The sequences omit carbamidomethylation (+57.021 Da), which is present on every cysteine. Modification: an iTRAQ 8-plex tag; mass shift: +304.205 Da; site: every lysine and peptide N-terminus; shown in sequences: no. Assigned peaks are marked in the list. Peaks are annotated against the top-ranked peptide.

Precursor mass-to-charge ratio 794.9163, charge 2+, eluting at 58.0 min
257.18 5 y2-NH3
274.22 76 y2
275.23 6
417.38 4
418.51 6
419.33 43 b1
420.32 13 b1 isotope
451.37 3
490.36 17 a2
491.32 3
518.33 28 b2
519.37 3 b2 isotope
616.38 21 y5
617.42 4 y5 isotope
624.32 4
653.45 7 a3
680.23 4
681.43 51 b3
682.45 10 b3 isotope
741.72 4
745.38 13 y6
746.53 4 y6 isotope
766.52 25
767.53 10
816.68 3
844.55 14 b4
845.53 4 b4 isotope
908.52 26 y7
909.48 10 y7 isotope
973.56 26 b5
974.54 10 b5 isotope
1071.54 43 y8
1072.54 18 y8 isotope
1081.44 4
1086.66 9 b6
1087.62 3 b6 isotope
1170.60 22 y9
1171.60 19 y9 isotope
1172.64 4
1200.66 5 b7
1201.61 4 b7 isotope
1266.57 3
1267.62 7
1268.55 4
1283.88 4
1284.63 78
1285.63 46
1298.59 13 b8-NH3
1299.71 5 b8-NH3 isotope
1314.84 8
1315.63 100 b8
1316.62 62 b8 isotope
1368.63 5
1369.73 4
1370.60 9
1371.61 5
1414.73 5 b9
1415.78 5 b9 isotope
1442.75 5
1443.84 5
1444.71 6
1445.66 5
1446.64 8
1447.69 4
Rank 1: NVYYELNDVR
Posterior probability: 0.99
PTMs: only the fixed ones | Formula: C64[13C]7H109N18[15N]O22 | Share of listed intensity explained: 71% | Backbone bonds with an ion: 9 of 9 | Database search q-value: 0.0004 | Order not fixed by the main ion series: none

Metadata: The material is from Rattus rattus. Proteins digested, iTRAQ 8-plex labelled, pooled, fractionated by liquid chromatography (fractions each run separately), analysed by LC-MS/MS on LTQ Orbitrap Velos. Conditions of this sample: material: INS-1E insulinoma cells; strain: INS-1E. Digestion enzyme: trypsin. Run on LTQ Orbitrap Velos, fragmented with CID. Low-resolution MS/MS; allow 0.5 m/z on fragment masses.